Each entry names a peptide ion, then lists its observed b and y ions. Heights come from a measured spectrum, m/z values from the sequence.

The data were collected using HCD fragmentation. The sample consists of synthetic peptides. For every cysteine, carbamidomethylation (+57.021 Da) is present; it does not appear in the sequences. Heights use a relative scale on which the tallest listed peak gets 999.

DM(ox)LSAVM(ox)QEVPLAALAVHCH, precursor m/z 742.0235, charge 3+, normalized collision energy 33
156.0768	817	y1
263.0696	999	b2
316.1074	182	y2
368.6816	29	y6²⁺
376.1537	273	b3
404.2001	33	y7²⁺
453.1663	426	y3
463.1857	105	b4
496.2607	20	y9²⁺
534.2228	77	b5
544.7871	357	y10²⁺
552.2347	205	y4
623.2719	276	y5
633.2913	167	b6
736.3559	170	y6
780.3267	79	b7
796.3896	67	y14²⁺
807.3930	235	y7
845.9238	46	y15²⁺
878.4301	263	y8
908.3852	45	b8
924.9584	45	y17²⁺
981.5004	39	y18²⁺
991.5142	76	y9
1037.4279	77	b9
1088.5670	889	y10
1136.4962	39	b10
1187.6354	98	y11
1316.6780	30	y12

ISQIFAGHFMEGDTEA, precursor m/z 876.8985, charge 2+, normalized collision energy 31
201.1234	263	b2
219.0975	104	y2
320.1452	215	y3
329.1819	999	b3
442.2660	271	b4
589.3344	101	b5
767.8534	242	b14²⁺
820.3565	294	y15²⁺
854.4519	234	b8
1001.5203	372	b9
1093.4255	323	y10
1132.5608	310	b10
1164.4626	310	y11
1261.6034	454	b11
1311.5310	355	y12
1424.6151	240	y13
1433.6519	281	b13

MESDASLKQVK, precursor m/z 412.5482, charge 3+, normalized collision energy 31
147.1128	722	y1
246.1812	113	y2
261.0904	195	b2
351.7291	198	y6²⁺
374.2398	188	y3
387.2476	516	y7²⁺
444.7611	207	y8²⁺
488.2771	999	y9²⁺
502.3347	320	y4
552.7984	597	y10²⁺
615.4188	258	y5
702.4509	380	y6
773.4880	202	y7
888.5149	188	y8

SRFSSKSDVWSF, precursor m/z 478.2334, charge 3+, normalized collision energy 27
166.0863	999	y1
244.1404	27	b2
253.1183	440	y2
390.7036	17	b7²⁺
391.2088	27	b3
439.1976	40	y3
448.2170	114	b8²⁺
478.2408	327	b4
497.7513	174	b9²⁺
565.2729	56	b5
590.7909	174	b10²⁺
634.3069	240	b11²⁺
693.3679	80	b6
780.3999	42	b7
895.4268	61	b8
994.4952	44	b9

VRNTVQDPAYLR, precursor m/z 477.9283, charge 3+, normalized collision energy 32
175.1190	92	y1
236.1373	58	b4²⁺
256.1768	22	b2
285.6715	14	b5²⁺
288.2030	43	y2
310.1818	266	y5²⁺
349.7008	7	b6²⁺
367.6952	9	y6²⁺
370.2197	43	b3
407.2143	17	b7²⁺
451.2664	191	y3
455.7407	3	b8²⁺
471.2674	406	b4
522.3035	259	y4
570.3358	312	b5
619.3562	999	y5
629.3329	3	b11²⁺
666.8546	5	y11²⁺
698.3944	68	b6
734.3832	129	y6
813.4213	205	b7
862.4418	112	y7
981.5112	4	b9

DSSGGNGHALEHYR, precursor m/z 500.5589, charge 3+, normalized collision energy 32
175.1190	234	y1
203.0663	281	b2
238.1242	23	y3²⁺
338.1823	123	y2
359.1876	15	y5²⁺
394.7061	29	y6²⁺
463.2356	230	y7²⁺
475.2412	271	y3
491.7463	185	y8²⁺
548.7678	179	y9²⁺
577.2785	296	y10²⁺
604.2838	212	y4
605.7892	887	y11²⁺
649.3052	999	y12²⁺
692.8213	51	y13²⁺
717.3679	272	y5
788.4050	387	y6
925.4639	65	y7
982.4854	51	y8

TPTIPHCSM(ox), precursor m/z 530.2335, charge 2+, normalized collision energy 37
166.0532	385	y1
199.1077	369	b2
253.0853	117	y2
300.1554	105	b3
413.1159	256	y3
479.7097	101	y8²⁺
550.1748	256	y4
647.2276	999	y5
647.3511	51	b6
760.3116	126	y6
861.3593	160	y7

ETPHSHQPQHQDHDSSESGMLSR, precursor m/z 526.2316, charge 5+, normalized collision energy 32
175.1190	130	y1
188.1212	61	y3²⁺
231.0975	40	b2
253.6414	48	y4²⁺
262.1510	479	y2
282.1521	7	y5²⁺
325.6682	12	y6²⁺
375.2350	999	y3
409.1830	9	b7²⁺
465.2092	13	b4
506.2755	231	y4
521.7387	8	b9²⁺
529.2269	11	y14³⁺
552.2413	8	b5
558.9050	15	b14³⁺
563.2970	269	y5
571.9130	13	y15³⁺
587.9156	31	b15³⁺
590.2681	11	b10²⁺
616.9263	20	b16³⁺
650.3290	152	y6
659.9406	43	b17³⁺
688.9512	15	b18³⁺
689.3002	36	b6
692.6365	15	y18³⁺
707.9584	29	b19³⁺
711.8109	10	b12²⁺
767.3334	10	y20³⁺
779.3716	13	y7
780.3403	16	b13²⁺
793.3366	6	y14²⁺
817.3588	26	b7
837.8538	24	b14²⁺
881.3698	14	b15²⁺
924.8859	10	b16²⁺
953.4357	8	y9
989.4072	11	b17²⁺
1061.4338	18	b19²⁺

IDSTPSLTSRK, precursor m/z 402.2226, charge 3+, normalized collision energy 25
147.1128	10	y1
229.1183	137	b2
246.1505	12	y4²⁺
302.6925	9	y5²⁺
303.2139	4	y2
316.1503	5	b3
346.2085	10	y6²⁺
390.2459	44	y3
394.7349	999	y7²⁺
417.1980	15	b4
445.2587	137	y8²⁺
488.7747	295	y9²⁺
491.2936	189	y4
514.2507	3	b5
529.7775	35	b10²⁺
546.2882	748	y10²⁺
601.2828	11	b6
604.3777	95	y5
691.4097	115	y6
788.4625	478	y7
889.5101	14	y8

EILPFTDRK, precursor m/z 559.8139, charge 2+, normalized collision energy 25
147.1128	4	y1
243.1339	453	b2
303.2139	66	y2
333.6821	6	y5²⁺
356.2180	111	b3
382.2085	454	y6²⁺
418.2408	15	y3
438.7505	378	y7²⁺
495.2926	15	y8²⁺
519.2885	39	y4
666.3569	48	y5
763.4097	999	y6
816.4138	4	b7
876.4938	138	y7

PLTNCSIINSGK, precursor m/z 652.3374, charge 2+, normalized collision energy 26
147.1128	98	y1
204.1343	119	y2
211.1441	633	b2
291.1663	191	y3
312.1918	241	b3
405.2092	359	y4
426.2347	121	b4
496.7451	20	y9²⁺
518.2933	266	y5
547.2690	61	y10²⁺
586.2654	58	b5
603.8110	90	y11²⁺
631.3774	88	y6
673.2974	37	b6
718.4094	251	y7
786.3815	70	b7
878.4400	252	y8
899.4655	94	b8
992.4830	340	y9
1013.5084	40	b9
1093.5306	999	y10
1100.5405	19	b10
1206.6147	159	y11

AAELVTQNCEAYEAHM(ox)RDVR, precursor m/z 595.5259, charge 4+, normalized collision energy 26
143.0815	589	b2
175.1190	36	y1
272.1241	744	b3
274.1874	717	y2
385.2082	517	b4
398.1891	29	y9³⁺
415.2085	21	y6²⁺
421.8681	21	y10³⁺
450.7271	75	y7²⁺
484.2766	344	b5
515.2484	88	y8²⁺
518.2259	87	y12³⁺
556.2402	118	y13³⁺
585.3243	42	b6
596.7800	489	y9²⁺
598.9264	256	y14³⁺
632.2986	742	y10²⁺
632.6089	999	y15³⁺
665.6318	459	y16³⁺
696.8199	514	y11²⁺
703.3264	196	y17³⁺
746.3406	40	y18³⁺
776.8352	400	y12²⁺
833.8567	979	y13²⁺
897.8859	298	y14²⁺
948.4098	576	y15²⁺
997.9440	117	y16²⁺

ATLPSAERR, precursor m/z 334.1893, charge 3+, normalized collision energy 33
166.1137	52	y2²⁺
173.0921	103	b2
175.1190	373	y1
266.1535	25	y4²⁺
309.6695	120	y5²⁺
331.2201	85	y2
358.1959	999	y6²⁺
414.7379	180	y7²⁺
460.2627	21	y3
465.2618	38	y8²⁺
470.2609	15	b5
531.2997	45	y4
618.3318	165	y5
715.3846	100	y6